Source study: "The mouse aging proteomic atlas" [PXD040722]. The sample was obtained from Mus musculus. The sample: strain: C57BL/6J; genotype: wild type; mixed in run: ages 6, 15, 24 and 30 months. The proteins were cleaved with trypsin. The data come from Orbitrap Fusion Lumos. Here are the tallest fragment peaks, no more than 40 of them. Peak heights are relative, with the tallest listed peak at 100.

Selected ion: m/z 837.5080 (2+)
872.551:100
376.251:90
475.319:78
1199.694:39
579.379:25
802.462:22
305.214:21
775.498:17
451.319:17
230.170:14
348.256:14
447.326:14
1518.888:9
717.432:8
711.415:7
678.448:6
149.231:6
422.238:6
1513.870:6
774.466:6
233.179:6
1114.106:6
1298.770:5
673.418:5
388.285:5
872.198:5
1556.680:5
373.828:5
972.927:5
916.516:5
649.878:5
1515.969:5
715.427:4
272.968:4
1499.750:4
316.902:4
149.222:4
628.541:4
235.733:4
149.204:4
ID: (tmtpro)-AVPTEPPVQK(tmtpro) (0.99)
Chemical formula: C64[13C]14H130N14[15N]4O21 | Precursor error: +0.3 ppm | Bond coverage: 8 of 9 | Source protein: Adenosine 3'-phospho 5'-phosphosulfate transporter 1 (Slc35b2, Q91ZN5) | Location: 421-430 | Order taken from the database: P3-T4
Interpreted peaks: 305.214 = intact tag, 348.256 = a1, 376.251 = b1, 422.238 = int. PPVQ, 447.326 = a2, 451.319 = y1, 475.319 = b2, 579.379 = y2, 649.878 = y9++, 673.418 = b4, 678.448 = y3, 774.466 = a5, 775.498 = y4, 802.462 = b5, 872.551 = y5, 1199.694 = y8, 1298.770 = y9